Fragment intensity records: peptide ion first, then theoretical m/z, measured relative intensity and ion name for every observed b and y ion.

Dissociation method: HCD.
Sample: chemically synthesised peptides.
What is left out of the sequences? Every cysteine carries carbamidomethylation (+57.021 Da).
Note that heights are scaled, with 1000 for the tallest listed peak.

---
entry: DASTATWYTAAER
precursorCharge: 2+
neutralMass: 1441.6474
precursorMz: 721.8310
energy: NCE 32
Mz: [175.119,187.071,274.103,304.162,375.151,375.199,446.236,547.283,710.347,896.426,997.474,1068.511,1169.559,1256.591]
y: [190,280,90,60,30,110,140,400,900,760,1000,440,140,90]
assignment: ["y1+","b2+","b3+","y2+","b4+","y3+","y4+","y5+","y6+","y7+","y8+","y9+","y10+","y11+"]

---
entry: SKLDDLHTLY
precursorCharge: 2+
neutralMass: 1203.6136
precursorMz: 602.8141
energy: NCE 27
Mz: [182.081,216.134,295.165,329.218,396.213,405.211,444.245,455.735,495.251,512.277,533.272,559.272,646.356,672.356,761.383,809.415,876.410,910.463,989.494,1023.547]
y: [160,820,250,230,60,300,110,1000,10,540,200,280,130,90,70,280,230,190,500,50]
assignment: ["y1+","b2+","y2+","b3+","y3+","b7++","b4+","b8++","y8++","b9++","y4+","b5+","y5+","b6+","y6+","b7+","y7+","b8+","y8+","b9+"]

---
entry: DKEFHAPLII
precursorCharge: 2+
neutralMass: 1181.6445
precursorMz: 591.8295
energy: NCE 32
Mz: [132.102,244.129,245.186,329.153,364.672,373.172,413.198,455.323,469.740,520.240,526.282,526.360,534.316,657.299,663.419,728.336,810.487,825.389,938.473,1051.557]
y: [310,70,390,40,120,50,210,140,1000,30,360,40,20,210,40,580,20,60,1000,270]
assignment: ["y1+","b2+","y2+","b5++","b6++","b3+","b7++","y4+","b8++","b4+","b9++","y5+","y9++","b5+","y6+","b6+","y7+","b7+","b8+","b9+"]

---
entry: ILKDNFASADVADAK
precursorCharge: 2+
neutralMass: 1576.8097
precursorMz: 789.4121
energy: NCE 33
Mz: [147.113,218.150,227.175,333.177,355.270,404.214,470.297,503.282,538.275,584.340,618.309,676.328,689.346,731.409,732.870,776.378,802.446,847.416,994.484,1075.542,1108.527,1223.554,1351.649,1360.674]
y: [280,760,160,280,40,350,230,450,70,80,270,1000,210,110,350,530,60,720,300,110,350,670,250,90]
assignment: ["y1+","y2+","b2+","y3+","b3+","y4+","b4+","y5+","b10++","b5+","y6+","y13++","y7+","b6+","y14++","y8+","b7+","y9+","y10+","b10+","y11+","y12+","y13+","b13+"]

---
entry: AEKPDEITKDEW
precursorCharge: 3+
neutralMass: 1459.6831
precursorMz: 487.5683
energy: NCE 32
Mz: [201.087,205.097,271.134,329.182,334.140,335.656,339.658,396.200,442.722,449.167,541.262,564.283,566.761,577.262,628.804,630.809,670.304,678.309,695.330,783.388,791.393,884.436,920.436,1035.463,1132.516]
y: [200,310,30,40,20,50,30,20,10,40,170,70,110,310,40,190,820,1000,40,70,120,30,30,30,130]
assignment: ["b2+","y1+","b5++","b3+","y2+","b6++","y5++","y6++","b8++","y3+","b5+","b10++","y9++","y4+","b11++","y10++","b6+","y5+","y11++","b7+","y6+","b8+","y7+","y8+","y9+"]

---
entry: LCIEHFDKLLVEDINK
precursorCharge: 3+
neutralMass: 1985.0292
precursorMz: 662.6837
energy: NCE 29
Mz: [147.113,261.156,274.122,374.240,489.267,522.253,578.795,618.309,635.337,653.308,684.871,717.378,735.901,749.392,800.422,806.906,830.462,856.965,915.403,936.980,943.546,1043.498,1156.582]
y: [320,340,770,200,210,290,620,560,270,190,60,1000,380,70,450,340,760,810,190,490,250,310,80]
assignment: ["y1+","y2+","b2+","y3+","y4+","b8++","b9++","y5+","b10++","b5+","b11++","y6+","y12++","b12++","y13++","b13++","y7+","y14++","b7+","y15++","y8+","b8+","b9+"]

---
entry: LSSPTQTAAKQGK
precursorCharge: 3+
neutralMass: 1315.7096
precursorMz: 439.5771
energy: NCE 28
Mz: [147.113,201.123,204.134,332.193,416.238,460.288,466.762,515.288,531.325,558.804,602.320,703.410,831.468,932.516,1029.569]
y: [30,200,60,60,40,60,170,1000,110,910,590,210,110,90,30]
assignment: ["y1+","b2+","y2+","y3+","y8++","y4+","y9++","y10++","y5+","y11++","y12++","y7+","y8+","y9+","y10+"]

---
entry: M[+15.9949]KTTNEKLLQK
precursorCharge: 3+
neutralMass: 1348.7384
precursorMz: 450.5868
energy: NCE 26
Mz: [147.113,275.171,276.138,315.221,388.255,425.210,436.764,481.752,487.287,501.340,537.811,592.276,601.859,602.324,629.434,721.319,758.477,849.413,872.520]
y: [393,89,161,89,232,71,71,179,125,482,1000,89,214,214,125,143,71,54,71]
assignment: ["y1+","y2+","b2+","y5++","y3+","b7++","y7++","b8++","y8++","y4+","y9++","b5+","y10++","b10++","y5+","b6+","y6+","b7+","y7+"]

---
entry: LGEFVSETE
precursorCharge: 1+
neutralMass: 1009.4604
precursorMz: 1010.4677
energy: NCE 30
Mz: [148.060,171.113,249.108,300.155,378.151,447.224,465.183,546.292,564.251,633.324,711.320,762.367,863.415]
y: [60,230,340,1000,30,770,90,150,110,70,40,60,40]
assignment: ["y1+","b2+","y2+","b3+","y3+","b4+","y4+","b5+","y5+","b6+","y6+","b7+","b8+"]

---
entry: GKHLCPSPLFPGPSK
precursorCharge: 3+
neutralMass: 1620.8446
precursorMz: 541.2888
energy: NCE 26
Mz: [147.113,186.124,243.140,298.652,316.674,323.183,331.198,347.179,388.219,390.695,421.742,436.267,439.221,465.258,485.272,495.763,513.785,569.297,593.800,596.297,632.340,646.334,693.350,718.871,738.377,745.424,780.382,842.477,929.509,990.519,1026.562,1137.587]
y: [40,40,190,40,100,20,50,80,70,850,530,90,270,20,1000,410,110,370,100,160,470,20,20,30,10,150,190,840,40,140,30,60]
assignment: ["y1+","b2+","y5++","b5++","y6++","b3+","y3+","b6++","y4+","b7++","y8++","b4+","b8++","y9++","y5+","b9++","y10++","b10++","y11++","b5+","y6+","b12++","b6+","y13++","b14++","y7+","b7+","y8+","y9+","b9+","y10+","b10+"]

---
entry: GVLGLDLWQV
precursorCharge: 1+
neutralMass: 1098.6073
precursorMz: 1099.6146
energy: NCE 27
Mz: [246.145,270.181,327.203,432.224,440.287,545.308,555.314,660.335,668.398,830.441,854.477,943.525,982.536]
y: [240,110,190,300,180,90,780,70,840,100,1000,190,850]
assignment: ["y2+","b3+","b4+","y3+","b5+","y4+","b6+","y5+","b7+","y7+","b8+","y8+","b9+"]

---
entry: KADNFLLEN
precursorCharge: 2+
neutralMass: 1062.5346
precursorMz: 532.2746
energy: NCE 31
Mz: [133.061,262.103,315.166,345.184,375.187,429.209,576.278,689.362,802.446,931.488]
y: [1000,170,60,60,90,60,290,550,490,310]
assignment: ["y1+","y2+","b3+","b6++","y3+","b4+","b5+","b6+","b7+","b8+"]